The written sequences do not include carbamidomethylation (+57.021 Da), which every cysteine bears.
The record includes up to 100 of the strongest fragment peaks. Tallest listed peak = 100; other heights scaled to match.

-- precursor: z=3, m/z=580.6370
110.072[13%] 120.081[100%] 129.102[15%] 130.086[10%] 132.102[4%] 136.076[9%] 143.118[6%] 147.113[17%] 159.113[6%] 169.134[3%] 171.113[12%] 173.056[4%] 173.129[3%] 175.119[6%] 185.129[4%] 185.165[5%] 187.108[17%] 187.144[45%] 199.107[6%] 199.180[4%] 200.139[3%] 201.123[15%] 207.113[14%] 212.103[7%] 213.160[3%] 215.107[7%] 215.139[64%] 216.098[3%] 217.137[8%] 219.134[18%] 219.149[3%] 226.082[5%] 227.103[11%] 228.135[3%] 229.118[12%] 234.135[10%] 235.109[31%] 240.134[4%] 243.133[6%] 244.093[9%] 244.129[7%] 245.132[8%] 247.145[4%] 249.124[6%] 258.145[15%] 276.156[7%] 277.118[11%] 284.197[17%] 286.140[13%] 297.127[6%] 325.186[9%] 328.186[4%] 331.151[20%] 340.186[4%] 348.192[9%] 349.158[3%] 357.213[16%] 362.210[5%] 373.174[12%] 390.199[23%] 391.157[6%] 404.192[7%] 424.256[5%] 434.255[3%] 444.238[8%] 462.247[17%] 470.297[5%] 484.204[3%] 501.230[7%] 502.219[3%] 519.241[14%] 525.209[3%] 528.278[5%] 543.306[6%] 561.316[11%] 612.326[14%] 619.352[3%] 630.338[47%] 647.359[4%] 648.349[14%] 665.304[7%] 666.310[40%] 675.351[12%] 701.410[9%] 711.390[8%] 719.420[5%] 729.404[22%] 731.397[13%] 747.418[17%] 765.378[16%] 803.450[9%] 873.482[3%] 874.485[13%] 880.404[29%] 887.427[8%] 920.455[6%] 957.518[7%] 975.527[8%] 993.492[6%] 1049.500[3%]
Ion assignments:
120.081 → F immonium
630.338 → b6-H2O
666.310 → y5
880.404 → y7
390.199 → y3
729.404 → b7-H2O
331.151 → b3-H2O
187.108 → int. VS
747.418 → b7
462.247 → b4
147.113 → y1
765.378 → y6
129.102 → y1-H2O
258.145 → y2-H2O
201.123 → int. ID-CO
648.349 → b6
519.241 → y4
110.072 → H immonium
373.174 → y3-NH3
229.118 → int. ID
277.118 → int. FE
561.316 → b5
130.086 → y1-NH3
325.186 → int. PNI
244.093 → int. EN
444.238 → b4-H2O
975.527 → b9
212.103 → int. PN
957.518 → b9-H2O
276.156 → y2
501.230 → y4-H2O
249.124 → int. FE-CO
993.492 → y8
543.306 → b5-H2O
159.113 → int. VS-CO
185.165 → int. IV-CO
719.420 → a7
424.256 → int. PNIV
226.082 → int. EN-H2O
247.145 → int. VF
328.186 → int. VID
228.135 → int. NI
213.160 → int. IV
216.098 → int. EN-CO
349.158 → b3
502.219 → y4-NH3
434.255 → a4
200.139 → int. NI-CO
219.149 → int. VF-CO
Candidates, best first:
* HPNIVSVIDVFENEK [near certain]
Monoisotopic mass: 1738.8890 Da; Error: +0.1 ppm; Explained intensity: 56%; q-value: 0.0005; Residues whose order the peaks leave open: H1-N3

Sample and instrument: Organisms in this study: Spodoptera frugiperda and Trichoplusia ni. Sample details: strain: Sf21; material: cells; extract: tryptic peptides, high pH reversed-phase prefractionated; method: MaxQuant Andromeda peak list, HCD FTMS. The proteins had been digested by trypsin. Fragment peaks have been charge-reduced to 1+ wherever their charge could be determined.